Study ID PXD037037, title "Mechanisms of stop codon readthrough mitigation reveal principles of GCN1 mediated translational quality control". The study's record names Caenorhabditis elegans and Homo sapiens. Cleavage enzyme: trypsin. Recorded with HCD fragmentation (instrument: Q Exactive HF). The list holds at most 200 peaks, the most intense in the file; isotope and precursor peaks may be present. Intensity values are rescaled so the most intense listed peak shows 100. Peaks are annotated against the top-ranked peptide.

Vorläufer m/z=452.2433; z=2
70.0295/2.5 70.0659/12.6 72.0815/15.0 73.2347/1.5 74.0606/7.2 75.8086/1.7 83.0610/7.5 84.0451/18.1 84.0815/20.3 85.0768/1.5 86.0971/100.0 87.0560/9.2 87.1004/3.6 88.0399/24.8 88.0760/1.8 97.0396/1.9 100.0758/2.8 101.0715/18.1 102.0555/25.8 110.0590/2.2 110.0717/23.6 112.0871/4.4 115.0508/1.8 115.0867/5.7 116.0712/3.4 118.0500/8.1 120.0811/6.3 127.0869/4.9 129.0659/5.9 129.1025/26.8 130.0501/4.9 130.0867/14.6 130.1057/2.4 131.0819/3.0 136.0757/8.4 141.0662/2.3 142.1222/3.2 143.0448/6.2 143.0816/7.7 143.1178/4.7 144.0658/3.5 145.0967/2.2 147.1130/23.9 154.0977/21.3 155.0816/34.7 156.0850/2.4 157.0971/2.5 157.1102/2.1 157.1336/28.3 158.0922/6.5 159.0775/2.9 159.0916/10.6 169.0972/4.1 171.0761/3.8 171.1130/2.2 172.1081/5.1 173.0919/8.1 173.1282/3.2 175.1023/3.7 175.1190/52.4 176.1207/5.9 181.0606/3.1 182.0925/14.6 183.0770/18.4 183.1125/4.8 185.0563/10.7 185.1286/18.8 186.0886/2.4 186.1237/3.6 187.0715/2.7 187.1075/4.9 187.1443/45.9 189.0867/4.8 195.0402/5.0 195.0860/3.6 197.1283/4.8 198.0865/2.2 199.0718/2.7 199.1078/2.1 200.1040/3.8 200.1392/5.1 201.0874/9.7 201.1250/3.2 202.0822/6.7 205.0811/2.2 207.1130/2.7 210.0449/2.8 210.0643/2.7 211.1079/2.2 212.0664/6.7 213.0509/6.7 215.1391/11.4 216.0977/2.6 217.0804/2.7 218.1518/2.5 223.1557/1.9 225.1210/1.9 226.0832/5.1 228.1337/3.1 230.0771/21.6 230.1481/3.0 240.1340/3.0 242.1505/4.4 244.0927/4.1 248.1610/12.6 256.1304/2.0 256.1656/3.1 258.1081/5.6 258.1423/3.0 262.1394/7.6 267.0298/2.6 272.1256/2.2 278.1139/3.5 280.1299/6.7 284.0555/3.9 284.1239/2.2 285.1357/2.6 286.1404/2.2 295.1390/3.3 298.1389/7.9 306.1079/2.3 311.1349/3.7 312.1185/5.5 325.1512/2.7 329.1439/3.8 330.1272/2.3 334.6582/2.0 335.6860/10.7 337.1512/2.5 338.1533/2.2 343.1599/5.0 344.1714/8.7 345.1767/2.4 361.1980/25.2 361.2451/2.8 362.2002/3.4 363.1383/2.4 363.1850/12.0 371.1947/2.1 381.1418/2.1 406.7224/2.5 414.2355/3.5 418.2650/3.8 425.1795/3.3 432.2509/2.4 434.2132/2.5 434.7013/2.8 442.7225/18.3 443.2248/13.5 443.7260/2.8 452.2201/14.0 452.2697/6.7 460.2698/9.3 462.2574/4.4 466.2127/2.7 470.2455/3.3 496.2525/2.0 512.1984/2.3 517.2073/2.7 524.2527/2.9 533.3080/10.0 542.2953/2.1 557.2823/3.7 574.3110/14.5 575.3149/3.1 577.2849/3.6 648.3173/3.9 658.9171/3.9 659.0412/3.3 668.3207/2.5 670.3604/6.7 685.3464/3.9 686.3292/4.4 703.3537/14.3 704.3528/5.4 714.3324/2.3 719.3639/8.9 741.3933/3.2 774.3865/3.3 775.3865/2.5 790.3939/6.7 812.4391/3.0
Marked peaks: 72.0815 (Imm-V), 74.0606 (Imm-T), 84.0815 (Imm-K-NH3), 86.0971 (Imm-L/I), 87.1004 (Imm-L/I M+1), 88.0399 (Imm-D), 129.1025 (y1-H2O), 130.0867 (y1-NH3), 130.1057 (y1-H2O M+1), 147.1130 (y1), 157.1336 (a2), 185.1286 (b2), 256.1656 (b3), 258.1081 (internal-AAD), 262.1394 (y2), 286.1404 (internal-ADV), 329.1439 (internal-AAAD), 345.1767 (y3-H2O), 363.1850 (y3), 462.2574 (y4), 577.2849 (y5), 648.3173 (y6), 719.3639 (y7), 790.3939 (y8)
Assignment: LAAADVTDK 99%
Modified residues: none | Elemental formula: C38H66N10O15 | Calculated monoisotopic mass: 902.4709 Da | From protein: Probable Hsp90 co-chaperone cdc37 (cdc-37, O02108) | Order not fixed by the main ion series: none